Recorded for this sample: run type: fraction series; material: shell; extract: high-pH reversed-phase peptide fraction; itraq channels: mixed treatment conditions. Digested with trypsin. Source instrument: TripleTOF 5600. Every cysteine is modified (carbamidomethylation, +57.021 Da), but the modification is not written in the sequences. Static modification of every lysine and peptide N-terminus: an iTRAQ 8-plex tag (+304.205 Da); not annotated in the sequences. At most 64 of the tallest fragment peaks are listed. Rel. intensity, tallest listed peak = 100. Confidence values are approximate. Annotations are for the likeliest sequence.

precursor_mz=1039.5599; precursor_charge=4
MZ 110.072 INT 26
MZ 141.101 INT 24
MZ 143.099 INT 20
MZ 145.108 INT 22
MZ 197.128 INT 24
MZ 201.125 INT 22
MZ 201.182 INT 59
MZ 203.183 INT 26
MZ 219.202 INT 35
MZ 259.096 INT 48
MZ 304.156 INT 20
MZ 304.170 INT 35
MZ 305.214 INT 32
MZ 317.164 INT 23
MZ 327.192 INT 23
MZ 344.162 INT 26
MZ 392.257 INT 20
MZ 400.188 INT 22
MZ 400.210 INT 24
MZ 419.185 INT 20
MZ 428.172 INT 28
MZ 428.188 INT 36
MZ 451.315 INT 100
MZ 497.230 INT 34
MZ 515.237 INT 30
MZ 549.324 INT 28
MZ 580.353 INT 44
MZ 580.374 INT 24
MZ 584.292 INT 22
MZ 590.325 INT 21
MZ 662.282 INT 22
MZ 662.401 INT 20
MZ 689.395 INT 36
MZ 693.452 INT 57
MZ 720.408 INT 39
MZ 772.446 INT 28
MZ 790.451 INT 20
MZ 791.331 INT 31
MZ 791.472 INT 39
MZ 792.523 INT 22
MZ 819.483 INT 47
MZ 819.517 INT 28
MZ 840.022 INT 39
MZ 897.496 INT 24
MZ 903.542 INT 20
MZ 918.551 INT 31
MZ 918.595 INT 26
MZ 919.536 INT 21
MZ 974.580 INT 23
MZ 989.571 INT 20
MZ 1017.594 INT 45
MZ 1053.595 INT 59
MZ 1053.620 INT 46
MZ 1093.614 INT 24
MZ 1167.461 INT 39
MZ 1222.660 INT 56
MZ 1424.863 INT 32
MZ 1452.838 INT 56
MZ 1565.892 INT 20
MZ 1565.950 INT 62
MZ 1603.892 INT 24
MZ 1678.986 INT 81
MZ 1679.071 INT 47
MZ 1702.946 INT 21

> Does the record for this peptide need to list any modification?
The answer is no.

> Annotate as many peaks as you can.
451.315: y1 +K; 580.353: y2 +E; 693.452: y3 +L; 792.523: y4 +V; 1093.614: y6 +DW; 1222.660: y7 +E; 392.257: b1 +S; 720.408: b4 +LTN; 819.483: b5 +V; 918.551: b6 +V; 1017.594: b7 +V; 1452.838: b12; 1565.950: b13 +L; 1678.986: b14 +L; 840.022: b14++; 989.571: b17++ +PSD; 1053.595: b18++ +Q; 1424.863: a12; 428.172: int(PSDQ); 584.292: int(PVTSQA); 110.072: imm(H); 305.214: cleaved tag

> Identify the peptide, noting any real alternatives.
SLTNVVVLGAGHLLPSDQPVTSQAMIEDWVLEK, probability 0.99

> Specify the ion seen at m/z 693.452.
The peak at m/z 693.452 is the ion y3, which here means the last 3 residues (LEK), charge 1+.

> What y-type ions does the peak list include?
y1, y2, y3, y4, y6 and y7.

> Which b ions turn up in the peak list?
b1, b4, b5, b6, b7, b12, b13, b14, b17 and b18.

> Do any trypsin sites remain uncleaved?
Count: 0.